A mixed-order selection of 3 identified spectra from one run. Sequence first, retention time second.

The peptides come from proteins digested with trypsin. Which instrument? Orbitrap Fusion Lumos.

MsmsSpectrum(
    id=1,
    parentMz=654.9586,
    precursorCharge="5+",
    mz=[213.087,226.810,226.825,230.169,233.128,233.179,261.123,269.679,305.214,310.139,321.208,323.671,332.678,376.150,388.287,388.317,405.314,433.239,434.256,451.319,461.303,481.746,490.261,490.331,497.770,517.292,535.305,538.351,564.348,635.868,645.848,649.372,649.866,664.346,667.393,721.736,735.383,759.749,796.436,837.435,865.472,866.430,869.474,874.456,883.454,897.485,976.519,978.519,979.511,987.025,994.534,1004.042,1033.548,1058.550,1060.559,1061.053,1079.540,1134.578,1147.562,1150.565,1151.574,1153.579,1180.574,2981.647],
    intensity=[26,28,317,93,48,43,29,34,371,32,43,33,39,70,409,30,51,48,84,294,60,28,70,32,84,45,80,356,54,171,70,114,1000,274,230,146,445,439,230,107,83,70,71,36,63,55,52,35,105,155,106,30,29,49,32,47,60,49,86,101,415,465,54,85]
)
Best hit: [+304.2071]-ETEAMK[+304.2071]PYN[+0.9840]GK[+304.2071]NPTEESK[+304.2071] (prob. 95%)
Marked peaks:
233.128  int(PY-CO)
261.123  int(PY)
269.679  y2++
305.214  cleaved tag
376.150  int(PYN[+0.9840])
434.256  b1
451.319  y1
490.331  int(GK[+304.2071])
497.770  y6++
517.292  b2-H2O
535.305  b2
538.351  y2
564.348  int(MK[+304.2071])
649.866  b6++
664.346  b3
667.393  y3
721.736  b11+++
735.383  b4
759.749  b12+++
796.436  y4
837.435  b9++
865.472  int(PYN[+0.9840]GK[+304.2071])
866.430  b5
897.485  y5
976.519  y6-H2O
978.519  y12-NH3++
979.511  int(PYN[+0.9840]GK[+304.2071]N)
987.025  y12++
994.534  y6
RT: 51.6 min

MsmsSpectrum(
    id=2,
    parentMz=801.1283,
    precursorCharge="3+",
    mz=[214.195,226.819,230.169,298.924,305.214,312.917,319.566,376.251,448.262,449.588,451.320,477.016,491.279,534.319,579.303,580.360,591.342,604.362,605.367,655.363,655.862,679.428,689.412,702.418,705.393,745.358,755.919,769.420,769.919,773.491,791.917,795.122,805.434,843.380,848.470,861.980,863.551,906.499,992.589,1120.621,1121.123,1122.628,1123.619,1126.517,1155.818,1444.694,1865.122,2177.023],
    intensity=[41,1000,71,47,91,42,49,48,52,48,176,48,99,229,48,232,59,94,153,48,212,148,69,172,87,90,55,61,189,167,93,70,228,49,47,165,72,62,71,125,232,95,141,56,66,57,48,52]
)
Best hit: [+304.2071]-SK[+304.2071]GAN[+0.9840]NEVEALVEK[+304.2071] (prob. 90%)
Marked peaks:
305.214  cleaved tag
451.320  y1
534.319  b5++
580.360  y2
591.342  b6++
655.862  b7++
679.428  y3
705.393  b8++
769.919  b9++
795.122  prec-H2O+++
805.434  b10++
861.980  b11++
863.551  y5
992.589  y6
RT: 64.4 min

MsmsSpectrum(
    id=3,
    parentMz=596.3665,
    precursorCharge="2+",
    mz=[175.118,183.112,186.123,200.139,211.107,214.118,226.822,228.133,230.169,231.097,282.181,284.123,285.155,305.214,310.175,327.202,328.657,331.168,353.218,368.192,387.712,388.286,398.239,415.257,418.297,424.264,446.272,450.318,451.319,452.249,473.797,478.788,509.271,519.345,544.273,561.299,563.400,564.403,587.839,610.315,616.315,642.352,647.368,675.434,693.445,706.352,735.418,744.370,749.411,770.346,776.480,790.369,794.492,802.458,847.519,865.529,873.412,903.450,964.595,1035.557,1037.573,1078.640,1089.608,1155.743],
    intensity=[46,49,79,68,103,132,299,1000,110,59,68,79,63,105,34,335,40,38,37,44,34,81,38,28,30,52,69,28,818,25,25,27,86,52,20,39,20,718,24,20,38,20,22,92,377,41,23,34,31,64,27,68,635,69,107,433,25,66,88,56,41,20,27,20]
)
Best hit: INVATELK[+304.2071] (prob. 99%)
Marked peaks:
186.123  int(NV-CO)
200.139  a2
211.107  b2-NH3
214.118  int(NV)
228.133  b2
231.097  int(TE)
285.155  int(NVA)
305.214  cleaved tag
310.175  b3-NH3
327.202  b3
398.239  b4
424.264  y5-H2O++
451.319  y1
473.797  y6-H2O++
564.403  y2
610.315  b6-H2O
675.434  y3-H2O
693.445  y3
776.480  y4-H2O
794.492  y4
847.519  y5-H2O
865.529  y5
964.595  y6
1078.640  y7
RT: 54.5 min